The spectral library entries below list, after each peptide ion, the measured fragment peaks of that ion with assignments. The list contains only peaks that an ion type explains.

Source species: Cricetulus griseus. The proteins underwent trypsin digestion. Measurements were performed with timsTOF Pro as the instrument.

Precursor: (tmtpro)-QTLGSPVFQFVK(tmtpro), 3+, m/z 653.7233
[120.082:100.0] immonium F
[305.214:8.2] intact tag
[433.278:7.9] b1
[451.321:24.7] y1
[534.319:24.1] b2
[550.386:23.2] y2
[647.401:13.8] b3
[697.451:20.9] y3
[704.425:22.0] b4
[763.459:14.9] a5
[773.445:28.2] b5-18
[791.458:55.6] b5
[825.507:7.2] y4
[987.577:12.8] b7
Confidence in the match: 0.99

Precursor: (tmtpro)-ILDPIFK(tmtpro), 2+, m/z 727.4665
[305.214:3.6] intact tag
[390.302:5.1] a1
[418.298:10.4] b1
[451.319:7.0] y1
[531.378:6.2] b2
[598.384:13.0] y2
[646.406:39.2] b3
[711.469:2.4] y3
[743.457:2.9] b4
[808.521:47.6] y4
[828.548:3.3] a5
[856.542:9.0] b5
[923.549:8.5] y5
[1003.612:4.1] b6
[1036.634:9.3] y6
[1453.918:100.0] precursor
Confidence in the match: 0.99

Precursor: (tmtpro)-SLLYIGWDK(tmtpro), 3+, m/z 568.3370
[136.076:100.0] immonium Y
[159.092:66.4] immonium W
[392.245:16.8] b1
[451.321:14.8] y1
[477.333:5.9] a2
[487.326:12.7] b2-18
[505.328:48.0] b2
[566.346:29.1] y2
[590.413:9.3] a3
[618.410:71.4] b3
[781.475:22.1] b4
[809.441:16.1] y4
Confidence in the match: 0.99